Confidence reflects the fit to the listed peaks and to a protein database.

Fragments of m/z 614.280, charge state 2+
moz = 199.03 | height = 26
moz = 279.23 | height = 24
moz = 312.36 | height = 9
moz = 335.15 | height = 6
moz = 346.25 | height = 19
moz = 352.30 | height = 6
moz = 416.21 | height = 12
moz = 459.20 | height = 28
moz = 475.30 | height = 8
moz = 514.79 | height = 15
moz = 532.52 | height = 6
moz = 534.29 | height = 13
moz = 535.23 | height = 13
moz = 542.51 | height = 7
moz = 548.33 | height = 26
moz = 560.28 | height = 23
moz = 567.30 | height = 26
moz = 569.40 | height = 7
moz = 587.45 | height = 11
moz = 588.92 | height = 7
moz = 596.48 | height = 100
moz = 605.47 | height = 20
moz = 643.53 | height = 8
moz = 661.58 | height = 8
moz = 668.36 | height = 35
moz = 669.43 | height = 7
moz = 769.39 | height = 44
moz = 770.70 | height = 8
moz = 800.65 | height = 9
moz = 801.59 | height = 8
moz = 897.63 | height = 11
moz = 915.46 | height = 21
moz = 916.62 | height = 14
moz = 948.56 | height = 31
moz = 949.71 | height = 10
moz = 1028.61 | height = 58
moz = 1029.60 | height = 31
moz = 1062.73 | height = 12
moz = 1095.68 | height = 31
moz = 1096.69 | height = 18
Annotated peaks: 352.30 is y2+ +WF, 567.30 is y5+ +GSA, 668.36 is y6+ +T, 769.39 is y7+ +T, 346.25 is b3+ +SEE, 459.20 is b4+ +I, 560.28 is b5+ +T, 335.15 is y2-NH3+, 199.03 is b2-H2O+, 605.47 is precursor-H2O++, 669.43 is y6+ M+1
First choice: SEEITTGSAWF - 0.99
PTMs: none
Calculated mass: 1226.5455 Da
Bonds covered: 5 of 10
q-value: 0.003
Species: Homo sapiens
Measured neutral mass: 1226.545 Da
Order taken from the database: S1-E3, G7-A9, W10-F11

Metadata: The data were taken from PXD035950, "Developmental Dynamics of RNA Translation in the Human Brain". Species sampled: Homo sapiens. Conditions of this sample: material: cerebral cortex; time: prenatal. Enzymatic digestion was performed using trypsin. The measurements used LTQ Orbitrap Velos as the mass spectrometer and CID for fragmentation. Fragments were measured at unit resolution, so match them within 0.5 m/z.